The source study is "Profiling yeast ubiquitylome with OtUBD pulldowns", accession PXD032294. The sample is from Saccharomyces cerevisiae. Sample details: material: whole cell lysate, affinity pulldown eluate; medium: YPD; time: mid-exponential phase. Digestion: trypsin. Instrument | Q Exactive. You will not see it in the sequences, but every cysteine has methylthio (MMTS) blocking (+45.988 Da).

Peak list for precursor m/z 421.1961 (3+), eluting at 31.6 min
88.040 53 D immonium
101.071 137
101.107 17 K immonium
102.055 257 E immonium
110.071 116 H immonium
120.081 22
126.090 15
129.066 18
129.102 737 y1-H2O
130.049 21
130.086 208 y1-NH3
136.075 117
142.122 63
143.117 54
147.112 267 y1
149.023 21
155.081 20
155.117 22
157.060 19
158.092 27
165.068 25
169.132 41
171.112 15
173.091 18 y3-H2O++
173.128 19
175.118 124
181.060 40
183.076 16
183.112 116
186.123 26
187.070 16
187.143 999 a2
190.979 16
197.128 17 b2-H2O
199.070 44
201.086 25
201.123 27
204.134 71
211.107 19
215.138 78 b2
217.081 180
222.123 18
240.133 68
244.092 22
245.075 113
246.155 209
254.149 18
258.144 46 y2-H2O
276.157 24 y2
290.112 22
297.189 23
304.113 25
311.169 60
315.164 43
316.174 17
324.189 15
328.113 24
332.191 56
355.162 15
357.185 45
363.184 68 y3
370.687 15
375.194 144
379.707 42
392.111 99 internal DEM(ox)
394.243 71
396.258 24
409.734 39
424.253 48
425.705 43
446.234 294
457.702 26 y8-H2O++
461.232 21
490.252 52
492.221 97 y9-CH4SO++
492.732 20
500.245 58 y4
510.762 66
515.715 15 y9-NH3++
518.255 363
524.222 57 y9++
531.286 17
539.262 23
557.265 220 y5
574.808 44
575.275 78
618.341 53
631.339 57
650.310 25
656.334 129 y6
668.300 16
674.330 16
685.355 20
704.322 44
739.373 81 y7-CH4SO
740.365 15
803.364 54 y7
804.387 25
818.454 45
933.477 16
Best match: TIDEM(ox)VGHSEK, almost certain, 99%
Modifications: oxidation on M5
Formula: C51H84N14O21S
Calculated monoisotopic mass: 1260.5656 Da
Error: +0.7 ppm
Intensity explained: 49%
Bonds covered: 8 of 10
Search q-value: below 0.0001
Taxon: Saccharomyces cerevisiae
Neutral mass: 1260.566 Da
Another precursor seems to contribute: EKALNEEAEAR, charge 3, m/z 420.55; its peaks: y1 = 175.118 | y2 = 246.155 | y3 = 375.194 | y4 = 446.234 | y5 = 575.275 | y6 = 704.322